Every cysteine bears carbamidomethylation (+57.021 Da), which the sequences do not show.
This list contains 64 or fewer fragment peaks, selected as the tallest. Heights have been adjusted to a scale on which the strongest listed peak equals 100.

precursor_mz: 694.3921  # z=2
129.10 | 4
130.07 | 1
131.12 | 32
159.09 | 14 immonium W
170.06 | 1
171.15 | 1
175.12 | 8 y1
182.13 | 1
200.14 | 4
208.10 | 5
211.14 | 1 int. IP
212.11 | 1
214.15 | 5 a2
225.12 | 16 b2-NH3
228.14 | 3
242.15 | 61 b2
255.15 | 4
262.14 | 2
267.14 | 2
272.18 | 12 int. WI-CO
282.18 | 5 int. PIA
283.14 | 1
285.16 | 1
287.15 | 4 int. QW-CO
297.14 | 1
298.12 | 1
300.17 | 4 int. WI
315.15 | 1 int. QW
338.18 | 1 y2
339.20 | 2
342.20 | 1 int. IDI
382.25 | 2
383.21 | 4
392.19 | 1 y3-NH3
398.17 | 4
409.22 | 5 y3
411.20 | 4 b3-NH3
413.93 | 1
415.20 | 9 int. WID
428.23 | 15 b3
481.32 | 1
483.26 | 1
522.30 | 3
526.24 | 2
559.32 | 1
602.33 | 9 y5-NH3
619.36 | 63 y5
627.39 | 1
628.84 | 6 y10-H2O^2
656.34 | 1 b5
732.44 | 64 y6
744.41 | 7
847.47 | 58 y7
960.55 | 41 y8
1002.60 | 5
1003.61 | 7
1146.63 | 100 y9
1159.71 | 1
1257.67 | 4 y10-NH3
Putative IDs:
1. LQWIDIPIAYR (prob. 99%)
Explained intensity: 83% | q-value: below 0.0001 | Taxon: Brucella abortus | Order taken from the database: L1-Q2, P7-I8

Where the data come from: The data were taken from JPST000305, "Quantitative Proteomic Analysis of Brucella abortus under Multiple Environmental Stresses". Organism(s): Brucella abortus. Recorded for this sample: strain: 104-M; material: cells. Proteins were cut into peptides with trypsin. The instrument in this experiment was Q Exactive.